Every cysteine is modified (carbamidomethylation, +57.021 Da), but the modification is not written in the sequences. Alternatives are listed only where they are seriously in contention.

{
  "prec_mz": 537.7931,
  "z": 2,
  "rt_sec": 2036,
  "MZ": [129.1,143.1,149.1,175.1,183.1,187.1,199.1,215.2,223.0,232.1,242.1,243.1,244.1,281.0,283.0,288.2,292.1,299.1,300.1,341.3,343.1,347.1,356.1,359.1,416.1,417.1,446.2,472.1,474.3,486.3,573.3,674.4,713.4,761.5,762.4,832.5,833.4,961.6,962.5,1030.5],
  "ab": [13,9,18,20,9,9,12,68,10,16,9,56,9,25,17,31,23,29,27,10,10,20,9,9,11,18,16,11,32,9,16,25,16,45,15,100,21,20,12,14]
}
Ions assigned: 175.1 is y1; 215.2 is a2; 243.1 is b2; 288.2 is y2; 417.1 is y3; 474.3 is y4; 573.3 is y5; 674.4 is y6; 761.5 is y7; 762.4 is y7+i; 832.5 is y8; 833.4 is y8+i; 961.6 is y9; 962.5 is y9+i
Putative IDs:
- LEASTVGEIR, probability 0.99
Modified residues: none
Error: -0.0 ppm
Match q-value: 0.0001
Taxon: Mycolicibacterium smegmatis

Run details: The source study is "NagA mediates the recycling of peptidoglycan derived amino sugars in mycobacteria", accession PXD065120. Material from Mycolicibacterium smegmatis was analysed. Recorded for this sample: material: whole cells; medium: Middlebrook 7H9; time: mid-exponential phase (OD600 0.8); genotype: nagA deletion mutant. The digest was prepared with trypsin. Which instrument? Orbitrap Fusion. Fragment tolerance: 0.5 m/z.